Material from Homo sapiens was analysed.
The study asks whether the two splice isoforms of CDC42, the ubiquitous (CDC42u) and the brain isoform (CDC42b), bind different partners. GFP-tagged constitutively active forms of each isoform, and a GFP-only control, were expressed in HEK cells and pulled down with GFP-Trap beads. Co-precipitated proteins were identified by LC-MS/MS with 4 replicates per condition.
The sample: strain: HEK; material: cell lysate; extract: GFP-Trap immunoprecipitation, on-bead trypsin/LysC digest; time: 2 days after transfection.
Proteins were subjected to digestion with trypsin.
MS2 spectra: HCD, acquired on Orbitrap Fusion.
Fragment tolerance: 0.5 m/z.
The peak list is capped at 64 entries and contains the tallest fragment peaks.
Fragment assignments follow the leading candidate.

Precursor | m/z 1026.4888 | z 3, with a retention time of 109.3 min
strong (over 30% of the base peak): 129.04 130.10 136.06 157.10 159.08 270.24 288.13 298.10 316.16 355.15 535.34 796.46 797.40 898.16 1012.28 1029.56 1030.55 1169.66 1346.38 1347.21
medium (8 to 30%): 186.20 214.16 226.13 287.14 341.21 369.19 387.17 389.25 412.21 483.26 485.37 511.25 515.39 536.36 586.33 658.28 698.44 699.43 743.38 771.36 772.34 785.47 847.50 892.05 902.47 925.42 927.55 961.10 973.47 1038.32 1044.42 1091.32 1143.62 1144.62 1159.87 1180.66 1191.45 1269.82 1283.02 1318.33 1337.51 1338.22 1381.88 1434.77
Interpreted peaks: y4 535.34; y5 698.44; y6 785.47; y8 1029.56; y8^2+ 515.39; y9 1143.62; y16^2+ 961.10; y18^2+ 1091.32; y24^2+ 1346.38; y24^3+ 898.16; y25^2+ 1381.88; b2 316.16; b3 387.17; b10 1044.42; b13^2+ 658.28; y1-H2O 129.04; b2-H2O 298.10; b3-H2O 369.19; a2 288.13; Imm-Y 136.06; Imm-W 159.08; y4 M+1 536.36; y8 M+1 1030.55; y9 M+1 1144.62
Candidates:
1. EWAPGAEGVFLTGDFNGWNPFSYPYKK (0.90)
Modified residues: none; Intensity explained: 45%; Protein's organism: Homo sapiens